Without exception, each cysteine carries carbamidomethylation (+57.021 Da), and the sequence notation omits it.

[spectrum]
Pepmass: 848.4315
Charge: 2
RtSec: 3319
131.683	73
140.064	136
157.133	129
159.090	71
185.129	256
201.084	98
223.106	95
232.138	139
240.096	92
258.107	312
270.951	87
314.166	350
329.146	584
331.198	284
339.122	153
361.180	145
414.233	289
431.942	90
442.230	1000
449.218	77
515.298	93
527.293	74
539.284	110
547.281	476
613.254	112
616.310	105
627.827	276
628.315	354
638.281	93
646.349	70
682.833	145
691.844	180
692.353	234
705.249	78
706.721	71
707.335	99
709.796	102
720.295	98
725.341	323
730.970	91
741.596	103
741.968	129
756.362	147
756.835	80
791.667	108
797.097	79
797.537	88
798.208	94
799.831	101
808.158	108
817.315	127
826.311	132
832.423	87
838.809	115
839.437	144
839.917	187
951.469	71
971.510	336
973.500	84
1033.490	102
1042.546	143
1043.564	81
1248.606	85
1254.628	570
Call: LAEQPDAPDLVVSEGR
How sure: confident, 99%
Modified residues: none
Formula: C72H118N20O27
Theoretical neutral mass: 1694.8475 Da
Explained intensity: 61%
Bond coverage: 10 of 15
Taxon: Haloferax mediterranei
Neutral mass: 1694.848 Da
Order taken from the database: L1-A2, P8-L10, V12-S13, G15-R16
Peak identities:
* 442.230 = b4
* 329.146 = int. AEQ
* 1254.628 = y12
* 547.281 = y5
* 314.166 = b3
* 971.510 = y9
* 725.341 = b7
* 258.107 = int. EQ
* 414.233 = a4
* 627.827 = y12 2+
* 185.129 = b2
* 839.917 = precursor-NH3 2+
* 691.844 = y13 2+
* 756.362 = y14 2+
* 361.180 = y3
* 682.833 = y13-H2O 2+
* 839.437 = precursor-H2O 2+
* 1042.546 = y10
* 232.138 = y2
* 157.133 = a2
* 539.284 = b5
* 1033.490 = b10-NH3
* 707.335 = b7-H2O
* 201.084 = int. AE
* 240.096 = int. EQ-H2O
* 646.349 = y6

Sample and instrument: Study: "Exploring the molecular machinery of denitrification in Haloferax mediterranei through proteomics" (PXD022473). Sample origin: Haloferax mediterranei ATCC 33500. Recorded for this sample: strain: R-4 (ATCC 33500); material: membrane fraction (detergent micelles); genotype: wild type; treatment: anaerobic with 50 mM nitrate (denitrifying); time: 6 days anaerobic incubation; medium: 20% salt water with 0.5% yeast extract; extract: Triton X-100 solubilised membrane proteins; method: reversed-phase peptide LC, positive ESI QTOF, Auto MS/MS. The peptides come from proteins digested with trypsin. Fragmentation: CID.